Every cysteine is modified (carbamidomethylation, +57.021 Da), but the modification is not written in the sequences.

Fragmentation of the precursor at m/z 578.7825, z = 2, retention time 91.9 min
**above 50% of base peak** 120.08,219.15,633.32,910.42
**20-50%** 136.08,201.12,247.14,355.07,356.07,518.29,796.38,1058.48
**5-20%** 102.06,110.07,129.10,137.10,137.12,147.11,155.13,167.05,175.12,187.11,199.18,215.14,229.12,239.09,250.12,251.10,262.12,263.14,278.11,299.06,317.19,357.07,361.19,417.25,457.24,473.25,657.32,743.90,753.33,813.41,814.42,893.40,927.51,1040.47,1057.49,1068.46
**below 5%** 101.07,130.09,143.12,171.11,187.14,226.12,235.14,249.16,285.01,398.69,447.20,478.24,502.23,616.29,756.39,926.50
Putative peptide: VFNYN[+0.9840]TLER
How sure: 90%
Other candidates: nothing close
PTMs: deamidation on N5 | Monoisotopic mass: 1155.5560 Da | Mass error: -4.8 ppm | Backbone bonds with an ion: 7 of 8 | From protein: Coatomer subunit beta' (COPB2, P35606) | Organism: Homo sapiens | Observed mass: 1155.550 Da
Fragment ions: imm. E = 102.06, imm. F = 120.08, imm. Y = 136.08, y1 = 175.12, int TL-28 = 187.14, int TL = 215.14, a2 = 219.15, b2 = 247.14, int NY-28 = 250.12, int FN = 262.12, int NY = 278.11, b3 = 361.19, y6^2 = 398.69, y3 = 417.25, y7-17^2 = 447.20, y4 = 518.29, y5-17 = 616.29, y5 = 633.32, y6 = 796.38, y7-17 = 893.40, y7 = 910.42, y8-17 = 1040.47, y8 = 1057.49, y8 iso1 = 1058.48

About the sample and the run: Sampled organism(s): Homo sapiens. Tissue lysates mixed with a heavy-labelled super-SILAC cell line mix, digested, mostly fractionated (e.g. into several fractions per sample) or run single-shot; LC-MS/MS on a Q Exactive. Enzyme: trypsin. MS/MS fragmentation: HCD.